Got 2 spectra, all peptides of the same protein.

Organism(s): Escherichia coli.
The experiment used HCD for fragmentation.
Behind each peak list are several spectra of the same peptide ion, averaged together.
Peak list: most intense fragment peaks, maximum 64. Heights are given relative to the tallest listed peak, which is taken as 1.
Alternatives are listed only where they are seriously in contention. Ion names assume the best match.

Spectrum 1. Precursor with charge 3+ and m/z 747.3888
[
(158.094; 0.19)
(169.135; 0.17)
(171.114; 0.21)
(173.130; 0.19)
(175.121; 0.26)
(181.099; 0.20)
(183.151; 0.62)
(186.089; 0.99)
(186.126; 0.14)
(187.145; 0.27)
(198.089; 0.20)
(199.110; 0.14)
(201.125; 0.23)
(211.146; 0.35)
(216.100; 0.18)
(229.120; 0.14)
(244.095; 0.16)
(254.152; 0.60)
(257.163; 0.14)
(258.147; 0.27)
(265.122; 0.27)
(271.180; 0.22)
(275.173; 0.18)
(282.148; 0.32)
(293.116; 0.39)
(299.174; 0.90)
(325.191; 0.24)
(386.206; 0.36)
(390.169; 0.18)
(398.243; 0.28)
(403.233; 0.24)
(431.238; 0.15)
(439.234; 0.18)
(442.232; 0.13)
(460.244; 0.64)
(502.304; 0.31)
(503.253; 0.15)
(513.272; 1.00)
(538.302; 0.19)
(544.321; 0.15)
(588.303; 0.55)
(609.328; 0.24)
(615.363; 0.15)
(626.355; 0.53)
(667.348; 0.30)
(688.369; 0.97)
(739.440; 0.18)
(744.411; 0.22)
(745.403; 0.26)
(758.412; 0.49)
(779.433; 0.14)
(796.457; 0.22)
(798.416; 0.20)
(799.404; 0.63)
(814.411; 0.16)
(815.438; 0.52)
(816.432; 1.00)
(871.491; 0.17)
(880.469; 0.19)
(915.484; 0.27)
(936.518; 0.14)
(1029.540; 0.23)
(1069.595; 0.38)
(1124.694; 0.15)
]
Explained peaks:
158.094: a2+
171.114: internal GL
186.089: b2+
198.089: internal GAS-H2O
201.125: internal DI-CO
216.100: internal GAS
229.120: internal DI
244.095: internal EN
257.163: y2-H2O+
258.147: y2-NH3+
271.180: a3+
275.173: y2+
299.174: b3+
386.206: y3-NH3+
398.243: b4+
403.233: y3+
502.304: y4+
513.272: b5+
626.355: b6+
688.369: y6+
739.440: b7+
796.457: b8+
798.416: y7-H2O+
799.404: y7-NH3+
816.432: y7+
936.518: b10-H2O+
1029.540: y9+
Best candidate: [+57.0215]-AGLVDILGASGAENVQGEVQQK
Reliability: 99%
Other possibilities: none close

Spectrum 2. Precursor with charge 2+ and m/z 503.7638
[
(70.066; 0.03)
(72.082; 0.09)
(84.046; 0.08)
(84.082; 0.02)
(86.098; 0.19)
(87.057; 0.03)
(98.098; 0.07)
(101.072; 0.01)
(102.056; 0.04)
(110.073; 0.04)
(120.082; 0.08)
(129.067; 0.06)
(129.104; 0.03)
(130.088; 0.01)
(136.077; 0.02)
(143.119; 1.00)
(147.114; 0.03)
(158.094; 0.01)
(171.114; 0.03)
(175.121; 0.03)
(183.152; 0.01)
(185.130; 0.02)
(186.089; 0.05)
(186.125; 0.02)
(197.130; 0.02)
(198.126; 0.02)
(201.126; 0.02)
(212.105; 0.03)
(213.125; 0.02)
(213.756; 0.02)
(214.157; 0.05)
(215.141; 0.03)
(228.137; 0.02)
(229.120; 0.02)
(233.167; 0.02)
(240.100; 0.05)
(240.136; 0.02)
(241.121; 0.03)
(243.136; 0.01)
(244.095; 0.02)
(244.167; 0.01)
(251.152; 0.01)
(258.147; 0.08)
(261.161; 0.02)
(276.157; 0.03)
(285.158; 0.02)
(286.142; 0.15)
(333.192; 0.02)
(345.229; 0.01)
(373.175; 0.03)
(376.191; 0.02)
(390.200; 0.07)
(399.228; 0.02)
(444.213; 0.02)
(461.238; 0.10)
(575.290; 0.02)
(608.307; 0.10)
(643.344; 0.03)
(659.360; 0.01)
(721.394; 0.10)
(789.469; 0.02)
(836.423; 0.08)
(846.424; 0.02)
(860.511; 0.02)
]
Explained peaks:
84.046: E-H2O immonium
84.082: K-NH3 immonium
86.098: L/I immonium
87.057: N immonium
102.056: E immonium
120.082: F immonium
129.104: y1-H2O+
130.088: y1-NH3+
143.119: a1+
147.114: y1+
158.094: internal AN-CO
171.114: b1+
186.089: internal AN
201.126: internal DL-CO
229.120: internal DL
233.167: internal LF-CO
244.095: internal NE
258.147: a2+
261.161: internal LF
276.157: y2+
286.142: b2+
373.175: y3-NH3+
376.191: internal DLF
390.200: y3+
399.228: b3+
444.213: y4-NH3+
461.238: y4+
608.307: y5+
721.394: y6+
836.423: y7+
Best candidate: [+57.0215]-LDLFANEK
Reliability: 99%
Other possibilities: none close

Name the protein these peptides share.
Fructose-1,6-bisphosphatase class 1 (fbp, P0A993).

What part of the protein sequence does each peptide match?
AGLVDILGASGAENVQGEVQQK (43-64), LDLFANEK (65-72).

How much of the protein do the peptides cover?
9% (30 of 332 residues).